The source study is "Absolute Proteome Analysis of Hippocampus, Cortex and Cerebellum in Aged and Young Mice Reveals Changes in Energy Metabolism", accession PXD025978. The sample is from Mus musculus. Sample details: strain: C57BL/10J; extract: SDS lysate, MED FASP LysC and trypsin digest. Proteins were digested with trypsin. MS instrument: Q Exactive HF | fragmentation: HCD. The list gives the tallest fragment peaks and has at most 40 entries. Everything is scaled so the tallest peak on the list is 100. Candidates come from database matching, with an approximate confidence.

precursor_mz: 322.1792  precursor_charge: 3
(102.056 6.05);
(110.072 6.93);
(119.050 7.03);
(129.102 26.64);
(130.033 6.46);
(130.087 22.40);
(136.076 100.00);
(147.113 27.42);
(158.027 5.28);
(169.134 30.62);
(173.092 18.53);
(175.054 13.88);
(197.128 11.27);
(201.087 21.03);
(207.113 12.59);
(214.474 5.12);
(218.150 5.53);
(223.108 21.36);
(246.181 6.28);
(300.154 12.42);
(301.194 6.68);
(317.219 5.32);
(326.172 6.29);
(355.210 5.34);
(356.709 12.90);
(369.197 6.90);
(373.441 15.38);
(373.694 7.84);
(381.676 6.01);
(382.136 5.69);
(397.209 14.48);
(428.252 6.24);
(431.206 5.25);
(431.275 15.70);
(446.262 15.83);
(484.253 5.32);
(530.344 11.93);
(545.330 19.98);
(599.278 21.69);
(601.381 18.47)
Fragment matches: 147.113 (y1) | 218.150 (y2) | 431.275 (y4) | 530.344 (y5) | 601.381 (y6) | 301.194 (y6++) | 129.102 (y1-H2O) | 130.087 (y1-NH3) | 356.709 (y7-H2O++) | 207.113 (a2) | 173.092 (internal AE-CO) | 201.087 (internal AE) | 300.154 (internal EAV) | 102.056 (imm E) | 136.076 (imm Y)
Peptide: YAEAVGRAK (firm, 99%)
PTMs: none | Molecular formula: C42H69N13O13 | Precursor error: +2.1 ppm | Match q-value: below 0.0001 | Taxon: Mus musculus | Order not fixed by the main ion series: Y1-E3, G6-R7